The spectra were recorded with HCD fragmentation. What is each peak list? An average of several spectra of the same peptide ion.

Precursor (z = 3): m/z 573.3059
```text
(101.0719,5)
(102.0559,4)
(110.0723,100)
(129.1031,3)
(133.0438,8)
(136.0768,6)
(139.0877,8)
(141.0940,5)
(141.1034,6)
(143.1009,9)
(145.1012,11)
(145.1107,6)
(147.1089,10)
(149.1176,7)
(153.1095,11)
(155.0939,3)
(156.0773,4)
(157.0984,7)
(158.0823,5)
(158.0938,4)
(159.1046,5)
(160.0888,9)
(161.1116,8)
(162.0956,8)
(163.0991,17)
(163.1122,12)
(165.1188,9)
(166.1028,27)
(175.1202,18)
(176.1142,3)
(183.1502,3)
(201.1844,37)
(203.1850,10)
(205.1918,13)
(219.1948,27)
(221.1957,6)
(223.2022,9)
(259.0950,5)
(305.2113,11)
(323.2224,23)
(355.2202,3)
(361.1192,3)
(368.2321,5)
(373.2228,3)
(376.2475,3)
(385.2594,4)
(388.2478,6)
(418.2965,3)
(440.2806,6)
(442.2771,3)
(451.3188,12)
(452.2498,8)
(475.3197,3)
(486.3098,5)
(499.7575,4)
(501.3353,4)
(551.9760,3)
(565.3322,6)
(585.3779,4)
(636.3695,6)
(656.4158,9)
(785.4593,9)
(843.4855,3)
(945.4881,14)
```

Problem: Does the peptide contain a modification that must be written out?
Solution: Yes, the following: an iTRAQ 8-plex tag on the N-terminus, oxidation on M1 and carbamidomethylation on C5.

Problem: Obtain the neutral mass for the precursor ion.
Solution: The value is 1716.896 Da, the product of (m/z − 1.00728) and 3.

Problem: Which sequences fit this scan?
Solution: [iTRAQ8plex]-M[Oxidation]LAHC[Carbamidomethyl]EAVTPIR
P(correct): 99%

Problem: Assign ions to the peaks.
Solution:
175.1202  y1
385.2594  y3
486.3098  y4
585.3779  y5
656.4158  y6
785.4593  y7
945.4881  y8
452.2498  b1
565.3322  b2
636.3695  b3
158.0938  y1-NH3
368.2321  y3-NH3
501.3353  b2-CH4SO
551.9760  parent-CH4SO+++
361.1192  internal-C[Carbamidomethyl]EA
102.0559  immonium E
110.0723  immonium H
133.0438  immonium C(cam)
305.2113  whole tag